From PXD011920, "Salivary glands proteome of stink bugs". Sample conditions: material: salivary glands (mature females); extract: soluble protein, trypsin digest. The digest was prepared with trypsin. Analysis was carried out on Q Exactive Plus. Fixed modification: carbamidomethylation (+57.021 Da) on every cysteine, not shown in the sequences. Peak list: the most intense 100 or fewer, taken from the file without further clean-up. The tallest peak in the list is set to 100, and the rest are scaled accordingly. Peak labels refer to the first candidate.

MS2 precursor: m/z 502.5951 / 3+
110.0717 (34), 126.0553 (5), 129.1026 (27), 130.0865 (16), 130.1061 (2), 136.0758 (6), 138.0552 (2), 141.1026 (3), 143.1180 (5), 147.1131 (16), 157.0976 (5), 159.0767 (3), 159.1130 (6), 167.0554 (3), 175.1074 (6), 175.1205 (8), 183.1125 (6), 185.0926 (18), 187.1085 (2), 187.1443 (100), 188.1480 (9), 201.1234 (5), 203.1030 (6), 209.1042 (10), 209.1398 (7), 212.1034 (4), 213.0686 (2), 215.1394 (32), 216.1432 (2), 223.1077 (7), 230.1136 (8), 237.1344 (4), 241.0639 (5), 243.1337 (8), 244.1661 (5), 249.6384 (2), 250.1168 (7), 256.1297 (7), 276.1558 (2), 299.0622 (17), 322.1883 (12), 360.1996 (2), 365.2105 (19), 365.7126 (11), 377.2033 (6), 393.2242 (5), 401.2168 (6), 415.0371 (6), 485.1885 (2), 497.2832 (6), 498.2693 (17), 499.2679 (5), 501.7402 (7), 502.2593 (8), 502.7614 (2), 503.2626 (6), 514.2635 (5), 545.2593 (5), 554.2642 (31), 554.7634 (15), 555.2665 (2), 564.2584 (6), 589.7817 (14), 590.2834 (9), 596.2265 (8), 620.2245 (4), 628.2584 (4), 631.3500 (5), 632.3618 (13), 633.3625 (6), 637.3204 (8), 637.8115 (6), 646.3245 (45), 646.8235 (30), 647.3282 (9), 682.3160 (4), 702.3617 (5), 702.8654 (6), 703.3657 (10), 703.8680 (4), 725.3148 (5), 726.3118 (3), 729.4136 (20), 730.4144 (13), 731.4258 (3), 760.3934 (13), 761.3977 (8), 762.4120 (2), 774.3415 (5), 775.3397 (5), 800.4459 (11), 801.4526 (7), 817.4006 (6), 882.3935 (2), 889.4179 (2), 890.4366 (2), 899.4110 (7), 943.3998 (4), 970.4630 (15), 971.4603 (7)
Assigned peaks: 147.1131: y(1), 276.1558: y(2), 377.2033: y(3), 514.2635: y(4), 970.4630: y(8), 554.2642: y(9)++, 589.7817: y(10)++, 646.3245: y(11)++, 702.8654: y(12)++, 215.1394: b(2), 129.1026: y(1)-H2O, 130.0865: y(1)-NH3, 882.3935: y(7)-NH3, 545.2593: y(9)-H2O++, 637.3204: y(11)-H2O++, 637.8115: y(11)-NH3++, 187.1443: a(2), 209.1042: internal-AH, 322.1883: internal-LAH, 393.2242: internal-LAHA, 110.0717: imm(H), 130.1061: y(1)-H2O isotope, 188.1480: a(2) isotope, 216.1432: b(2) isotope, 554.7634: y(9)++ isotope, 555.2665: y(9)++ 2nd isotope, 590.2834: y(10)++ isotope, 646.8235: y(11)++ isotope, 647.3282: y(11)++ 2nd isotope, 703.3657: y(12)++ isotope, 703.8680: y(12)++ 2nd isotope, 971.4603: y(8) isotope
Possible sequences:
1. TLLAHAQQEHTEK (99%)
Modifications: none | Chemical formula: C64H104N20O22 | Monoisotopic mass: 1504.7634 Da | Bond coverage: 9 of 12 | Stretches of unproven order: A6-E9